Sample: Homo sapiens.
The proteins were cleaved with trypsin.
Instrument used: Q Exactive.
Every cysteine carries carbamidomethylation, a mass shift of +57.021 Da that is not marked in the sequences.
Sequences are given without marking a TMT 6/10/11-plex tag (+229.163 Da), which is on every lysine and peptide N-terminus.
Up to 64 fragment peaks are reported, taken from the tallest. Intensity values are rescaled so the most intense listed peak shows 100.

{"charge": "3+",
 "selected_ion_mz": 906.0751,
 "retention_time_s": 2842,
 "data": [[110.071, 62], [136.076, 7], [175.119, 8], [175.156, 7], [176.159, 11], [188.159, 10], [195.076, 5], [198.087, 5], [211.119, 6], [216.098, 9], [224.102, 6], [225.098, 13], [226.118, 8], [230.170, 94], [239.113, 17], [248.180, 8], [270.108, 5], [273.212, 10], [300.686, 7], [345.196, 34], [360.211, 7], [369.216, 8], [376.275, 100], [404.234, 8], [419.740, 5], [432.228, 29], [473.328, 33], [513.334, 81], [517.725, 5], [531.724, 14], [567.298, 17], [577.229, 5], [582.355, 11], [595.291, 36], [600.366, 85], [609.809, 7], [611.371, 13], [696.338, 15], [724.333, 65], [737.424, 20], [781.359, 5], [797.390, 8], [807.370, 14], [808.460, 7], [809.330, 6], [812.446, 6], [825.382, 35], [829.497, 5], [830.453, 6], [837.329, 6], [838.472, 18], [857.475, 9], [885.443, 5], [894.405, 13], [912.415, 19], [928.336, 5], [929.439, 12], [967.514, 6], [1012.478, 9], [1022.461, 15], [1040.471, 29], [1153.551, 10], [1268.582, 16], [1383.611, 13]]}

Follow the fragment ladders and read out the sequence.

The precursor at m/z 906.0751, charge 3+, has a neutral mass of 2715.203 Da.

Stepping through the y ions from the C-terminus, beginning from water plus a proton (19.018):
y1 376.275: +357.257 = K(+229.16)
y2 513.334: +137.059 = H
y3 600.366: +87.032 = S
y4 737.424: +137.058 = H
y5 838.472: +101.048 = T
y6 967.514: +129.042 = E
What is left from the last y ion to MH+: 1748.70 = residues left unassigned

b ions read from the N-terminal end; the starting point is a proton (1.007):
b1 345.196: +344.189 = D with the terminal +229.16
b2 432.228: +87.032 = S
b3 595.291: +163.063 = Y
b4 724.333: +129.042 = E
b5 825.382: +101.049 = T
b6 912.415: +87.033 = S
b7 1040.471: +128.056 = Q
b8 1153.551: +113.080 = L/I
b9 1268.582: +115.031 = D
b10 1383.611: +115.029 = D

The complement of y 967.514 lies 366.09 from b 1383.611: residues left unassigned

These steps get as far as DSYETSQLDD{366.09}ETHSHK, leaving the gaps open. L = Leu or Ile.

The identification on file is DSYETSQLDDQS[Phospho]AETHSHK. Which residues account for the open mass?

The gap of 366.09 is QS[Phospho]A, calculated 366.094.
The whole peptide comes to 2715.207 Da, against 2715.203 measured.

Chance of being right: 0.99
Ions assigned: 110.071: immonium H, 136.076: immonium Y, 198.087: internal SQ-H2O, 211.119: internal TH-CO, 216.098: internal SQ, 225.098: internal HS, 230.170: tag ion, 239.113: internal TH, 300.686: y3++, 345.196: b1, 360.211: y4-H2O++, 369.216: y4++, 376.275: y1, 404.234: a2, 419.740: y5++, 432.228: b2, 513.334: y2, 567.298: a3, 582.355: y3-H2O, 595.291: b3, 600.366: y3, 696.338: a4, 724.333: b4, 737.424: y4, 797.390: a5, 807.370: b5-H2O, 825.382: b5, 838.472: y5, 894.405: b6-H2O, 912.415: b6, 967.514: y6, 1012.478: y16-H3PO4++, 1022.461: b7-H2O, 1040.471: b7, 1153.551: b8, 1268.582: b9, 1383.611: b10